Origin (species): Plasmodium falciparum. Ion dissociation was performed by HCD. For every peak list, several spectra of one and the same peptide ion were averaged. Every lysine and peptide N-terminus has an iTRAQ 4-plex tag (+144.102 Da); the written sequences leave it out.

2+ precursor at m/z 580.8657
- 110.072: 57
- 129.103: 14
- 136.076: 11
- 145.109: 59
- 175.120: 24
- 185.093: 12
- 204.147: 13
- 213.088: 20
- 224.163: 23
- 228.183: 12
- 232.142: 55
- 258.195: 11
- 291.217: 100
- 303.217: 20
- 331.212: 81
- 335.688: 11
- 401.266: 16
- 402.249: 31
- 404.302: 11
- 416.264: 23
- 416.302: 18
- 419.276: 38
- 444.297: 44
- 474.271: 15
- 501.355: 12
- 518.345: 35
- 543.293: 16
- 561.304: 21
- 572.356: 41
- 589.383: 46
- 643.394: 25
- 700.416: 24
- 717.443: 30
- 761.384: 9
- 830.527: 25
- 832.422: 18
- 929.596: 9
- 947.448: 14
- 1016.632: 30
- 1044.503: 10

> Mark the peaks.
291.217 y1 | 419.276 y2 | 518.345 y3 | 589.383 y4 | 717.443 y5 | 830.527 y6 | 929.596 y7 | 232.142 b1 | 331.212 b2 | 444.297 b3 | 572.356 b4 | 643.394 b5 | 401.266 y2-H2O | 402.249 y2-NH3 | 700.416 y5-NH3 | 204.147 a1 | 303.217 a2 | 416.302 a3 | 145.109 tag ion

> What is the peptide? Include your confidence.
SVIQAVQK (prob. 0.99)